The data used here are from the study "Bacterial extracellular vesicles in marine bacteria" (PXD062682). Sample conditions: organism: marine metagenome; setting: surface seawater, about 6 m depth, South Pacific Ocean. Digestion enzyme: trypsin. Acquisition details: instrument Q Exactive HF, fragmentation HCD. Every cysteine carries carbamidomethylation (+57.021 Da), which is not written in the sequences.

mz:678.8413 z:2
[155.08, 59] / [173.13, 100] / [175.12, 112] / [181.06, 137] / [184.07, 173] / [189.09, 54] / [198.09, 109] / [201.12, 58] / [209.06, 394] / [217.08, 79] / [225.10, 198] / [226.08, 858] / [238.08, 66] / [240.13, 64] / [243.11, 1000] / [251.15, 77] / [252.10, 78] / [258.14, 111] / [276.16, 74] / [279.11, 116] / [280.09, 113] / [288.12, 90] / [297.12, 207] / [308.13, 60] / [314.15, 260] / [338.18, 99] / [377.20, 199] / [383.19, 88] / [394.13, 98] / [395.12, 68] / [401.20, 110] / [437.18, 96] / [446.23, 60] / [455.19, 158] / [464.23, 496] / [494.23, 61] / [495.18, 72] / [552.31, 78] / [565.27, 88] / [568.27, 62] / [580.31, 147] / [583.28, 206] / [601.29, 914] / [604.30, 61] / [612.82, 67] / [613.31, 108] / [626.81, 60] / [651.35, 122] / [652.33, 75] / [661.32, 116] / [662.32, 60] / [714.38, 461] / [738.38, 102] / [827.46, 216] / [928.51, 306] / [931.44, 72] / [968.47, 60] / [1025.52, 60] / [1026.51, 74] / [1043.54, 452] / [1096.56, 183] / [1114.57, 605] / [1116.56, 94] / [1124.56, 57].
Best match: NQAESLIHSTEK
Certainty: 0.99
Calculated mass: 1355.6681 Da | Intensity explained: 69% | Cleavages seen: 8 of 11 | Residues the ladder does not order: N1-Q2, E4-S5, E11-K12
Identified fragments: 173.13 int SL-28; 189.09 int ST; 201.12 int SL; 217.08 int ES; 225.10 b2-18; 226.08 b2-17; 243.11 b2; 251.15 int IH; 258.14 y2-18; 276.16 y2; 288.12 int AES; 297.12 b3-17; 314.15 b3; 338.18 int IHS; 377.20 y3; 401.20 int AESL; 446.23 y4-18; 455.19 int HSTE; 464.23 y4; 583.28 y5-18; 601.29 y5; 612.82 y11-18^2; 613.31 y11-17^2; 714.38 y6; 738.38 b7-18; 827.46 y7; 1025.52 y9-18; 1026.51 y9-17; 1043.54 y9; 1096.56 y10-18; 1114.57 y10